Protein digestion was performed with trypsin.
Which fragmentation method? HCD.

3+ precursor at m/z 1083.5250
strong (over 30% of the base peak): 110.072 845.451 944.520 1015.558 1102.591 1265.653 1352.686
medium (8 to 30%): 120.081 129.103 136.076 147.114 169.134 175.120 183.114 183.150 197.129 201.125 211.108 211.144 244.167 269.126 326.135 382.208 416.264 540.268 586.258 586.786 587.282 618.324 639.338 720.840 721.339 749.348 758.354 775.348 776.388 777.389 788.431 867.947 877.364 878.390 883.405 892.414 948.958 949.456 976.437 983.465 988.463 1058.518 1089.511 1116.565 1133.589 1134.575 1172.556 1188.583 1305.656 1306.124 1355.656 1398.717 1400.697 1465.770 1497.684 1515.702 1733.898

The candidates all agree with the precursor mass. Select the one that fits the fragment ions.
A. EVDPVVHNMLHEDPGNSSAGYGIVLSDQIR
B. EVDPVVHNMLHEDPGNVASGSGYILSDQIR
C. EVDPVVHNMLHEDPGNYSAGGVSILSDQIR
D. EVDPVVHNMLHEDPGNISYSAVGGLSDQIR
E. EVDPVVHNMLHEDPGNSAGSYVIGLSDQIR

The peptide is EVDPVVHNMLHEDPGNISYSAVGGLSDQIR (D).

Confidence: confident
Matched peaks: Imm-H 110.072, Imm-Y 136.076, internal PV-CO 169.134, y1 175.120, internal PV 197.129, a2 201.125, b2-H2O 211.108, internal PGN 269.126, b3-H2O 326.135, internal PGNI 382.208, y3 416.264, b5 540.268, y5 618.324, b6 639.338, b13-H2O^2 749.348, b13^2 758.354, y7 788.431, y8 845.451, b16-H2O^2 883.405, b16^2 892.414, y9 944.520, b17^2 948.958, b17^2 iso1 949.456, b18-H2O^2 983.465, y10 1015.558, y11 1102.591, b10-H2O 1116.565, b10 1134.575, y12 1265.653, y13 1352.686, y14 1465.770, b13-H2O 1497.684, b13 1515.702, y17 1733.898